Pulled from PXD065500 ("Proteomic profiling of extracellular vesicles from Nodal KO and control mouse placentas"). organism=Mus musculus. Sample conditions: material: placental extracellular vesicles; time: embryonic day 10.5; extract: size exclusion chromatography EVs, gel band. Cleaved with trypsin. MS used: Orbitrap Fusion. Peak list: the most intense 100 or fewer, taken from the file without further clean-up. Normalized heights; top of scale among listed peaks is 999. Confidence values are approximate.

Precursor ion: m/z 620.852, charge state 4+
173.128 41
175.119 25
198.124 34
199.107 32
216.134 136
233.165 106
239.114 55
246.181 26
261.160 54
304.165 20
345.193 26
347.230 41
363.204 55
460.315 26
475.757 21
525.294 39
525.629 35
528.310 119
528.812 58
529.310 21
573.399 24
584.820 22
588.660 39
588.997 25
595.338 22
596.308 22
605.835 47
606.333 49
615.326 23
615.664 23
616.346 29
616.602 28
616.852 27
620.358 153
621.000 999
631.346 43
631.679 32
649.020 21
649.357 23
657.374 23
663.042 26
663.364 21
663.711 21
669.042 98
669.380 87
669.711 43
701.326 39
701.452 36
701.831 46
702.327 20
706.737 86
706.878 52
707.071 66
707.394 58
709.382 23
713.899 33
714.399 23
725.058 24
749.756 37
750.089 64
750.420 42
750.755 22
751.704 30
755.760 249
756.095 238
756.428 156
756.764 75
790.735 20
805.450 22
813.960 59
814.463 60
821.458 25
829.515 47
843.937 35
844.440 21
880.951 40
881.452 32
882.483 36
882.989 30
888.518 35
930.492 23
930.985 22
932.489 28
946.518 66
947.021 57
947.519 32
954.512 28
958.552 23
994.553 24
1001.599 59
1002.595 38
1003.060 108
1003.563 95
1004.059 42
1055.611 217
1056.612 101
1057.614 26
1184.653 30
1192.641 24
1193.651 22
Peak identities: 246.181: y_2+, 347.230: y_3+, 460.315: y_4+, 573.399: y_5+, 701.452: y_6+, 829.515: y_7+, 958.552: y_8+, 1055.611: y_9+, 528.310: y_9++, 1184.653: y_10+, 713.899: y_12++, 813.960: y_14++, 882.483: y_15++, 588.660: y_15+++, 946.518: y_17++, 631.346: y_17+++, 1003.060: y_18++, 669.042: y_18+++, 706.737: y_19+++, 755.760: y_20+++, 216.134: b_2+, 363.204: b_3+, 954.512: b_17++, 805.450: y_14-NH3++, 994.553: y_18-NH3++, 198.124: b_2-H2O+, 199.107: b_2-NH3+, 345.193: b_3-H2O+, 616.346: parent-H2O++++, 616.602: parent-NH3++++, 233.165: FI-CO internal, 261.160: FI internal, 596.308: PEQQI internal, 709.382: PEQQIL internal, 528.812: y_9++ M+1, 529.310: y_9++ M+2, 588.997: y_15+++ M+1, 616.852: parent-NH3++++ M+1, 631.679: y_17+++ M+1, 669.380: y_18+++ M+1, 669.711: y_18+++ M+2, 707.071: y_19+++ M+1, 707.394: y_19+++ M+2, 714.399: y_12++ M+1, 756.095: y_20+++ M+1, 756.428: y_20+++ M+2, 756.764: y_20+++ M+3, 814.463: y_14++ M+1, 882.989: y_15++ M+1, 947.021: y_17++ M+1, 947.519: y_17++ M+2, 1003.563: y_18++ M+1, 1004.059: y_18++ M+2, 1056.612: y_9+ M+1, 1057.614: y_9+ M+2
Peptide call: SKFILGAHSINKEPEQQILTVK (secure)
Modified residues: none
Cleavages seen: 16 of 21
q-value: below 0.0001
Observed mass: 2479.379 Da